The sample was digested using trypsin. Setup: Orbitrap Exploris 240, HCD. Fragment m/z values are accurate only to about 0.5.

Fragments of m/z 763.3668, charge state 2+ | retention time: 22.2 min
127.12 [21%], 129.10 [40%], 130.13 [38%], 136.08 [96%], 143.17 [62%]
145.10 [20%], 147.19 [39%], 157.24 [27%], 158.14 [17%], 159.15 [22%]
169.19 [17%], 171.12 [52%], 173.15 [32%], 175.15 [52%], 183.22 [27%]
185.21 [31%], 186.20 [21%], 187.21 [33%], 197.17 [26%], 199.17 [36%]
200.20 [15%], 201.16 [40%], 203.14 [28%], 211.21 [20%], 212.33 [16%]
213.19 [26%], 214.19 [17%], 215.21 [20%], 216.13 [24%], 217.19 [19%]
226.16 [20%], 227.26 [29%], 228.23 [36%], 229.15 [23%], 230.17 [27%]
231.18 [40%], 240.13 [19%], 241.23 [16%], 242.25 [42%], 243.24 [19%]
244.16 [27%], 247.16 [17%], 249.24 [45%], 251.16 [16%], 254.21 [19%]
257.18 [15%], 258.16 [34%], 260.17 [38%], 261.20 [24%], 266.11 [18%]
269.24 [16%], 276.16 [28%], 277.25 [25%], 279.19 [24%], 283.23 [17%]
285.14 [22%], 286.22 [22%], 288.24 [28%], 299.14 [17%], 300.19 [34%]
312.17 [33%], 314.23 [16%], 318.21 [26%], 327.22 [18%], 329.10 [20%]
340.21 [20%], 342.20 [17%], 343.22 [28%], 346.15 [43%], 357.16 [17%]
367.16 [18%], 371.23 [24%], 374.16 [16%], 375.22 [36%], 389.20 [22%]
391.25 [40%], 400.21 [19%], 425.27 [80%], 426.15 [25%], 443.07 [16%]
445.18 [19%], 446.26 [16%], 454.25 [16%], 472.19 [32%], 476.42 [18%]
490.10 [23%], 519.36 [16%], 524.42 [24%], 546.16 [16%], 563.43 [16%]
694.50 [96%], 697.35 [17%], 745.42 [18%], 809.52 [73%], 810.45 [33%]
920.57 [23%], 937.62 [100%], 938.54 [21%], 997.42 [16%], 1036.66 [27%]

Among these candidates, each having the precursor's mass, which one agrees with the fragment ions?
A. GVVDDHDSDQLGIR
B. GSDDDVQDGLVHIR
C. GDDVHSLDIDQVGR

B: GSDDDVQDGLVHIR.

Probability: 0.99
Annotated peaks:
127.12: b2-H2O
145.10: b2
175.15: y1
260.17: b3
288.24: y2
357.16: b4-H2O
375.22: b4
425.27: y3
426.15: y3 13C
472.19: b5-H2O
490.10: b5
524.42: y4
694.50: y6
809.52: y7
810.45: y7 13C
920.57: y8-NH3
937.62: y8
938.54: y8 13C
1036.66: y9